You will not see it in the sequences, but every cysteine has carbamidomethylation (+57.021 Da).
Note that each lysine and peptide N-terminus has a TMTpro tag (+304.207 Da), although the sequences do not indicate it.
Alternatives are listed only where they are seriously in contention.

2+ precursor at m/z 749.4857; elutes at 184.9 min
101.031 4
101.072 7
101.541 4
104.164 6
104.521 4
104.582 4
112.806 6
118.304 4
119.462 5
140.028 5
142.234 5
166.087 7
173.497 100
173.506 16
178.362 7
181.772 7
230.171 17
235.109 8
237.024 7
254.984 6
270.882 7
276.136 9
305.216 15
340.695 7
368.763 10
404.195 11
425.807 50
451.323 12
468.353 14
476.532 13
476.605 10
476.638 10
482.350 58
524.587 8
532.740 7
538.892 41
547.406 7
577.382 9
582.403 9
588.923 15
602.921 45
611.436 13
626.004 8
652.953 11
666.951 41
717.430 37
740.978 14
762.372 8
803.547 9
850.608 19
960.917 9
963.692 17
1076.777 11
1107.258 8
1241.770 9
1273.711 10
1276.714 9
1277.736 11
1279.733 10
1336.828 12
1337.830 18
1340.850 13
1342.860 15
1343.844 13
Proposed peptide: KLILQQF, probable, 95%
Molecular formula: C59[13C]14H122N12[15N]4O16
Monoisotopic mass: 1496.9576 Da
Explained intensity: 26%
Cleavages seen: 5 of 6
Protein match: DNA replication licensing factor MCM2 (Mcm2, P97310)
Residues the ladder does not order: K1-L2
Explained peaks: 166.087: y1, 850.608: b2, 963.692: b3, 1076.777: b4, 538.892: b4^2, 602.921: b5^2, 666.951: b6^2, 276.136: y2-H2O, 404.195: y3-H2O, 740.978: parent-NH3^2, 101.072: immonium Q, 305.216: cleaved tag

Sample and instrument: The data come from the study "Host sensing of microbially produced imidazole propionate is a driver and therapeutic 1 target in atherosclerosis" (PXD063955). The origin of the sample is Mus musculus. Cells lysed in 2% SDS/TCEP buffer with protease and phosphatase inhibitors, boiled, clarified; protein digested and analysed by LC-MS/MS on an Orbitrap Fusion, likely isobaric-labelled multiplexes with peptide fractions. Protein digestion was performed with trypsin. Fragmentation: HCD; instrument: Orbitrap Fusion.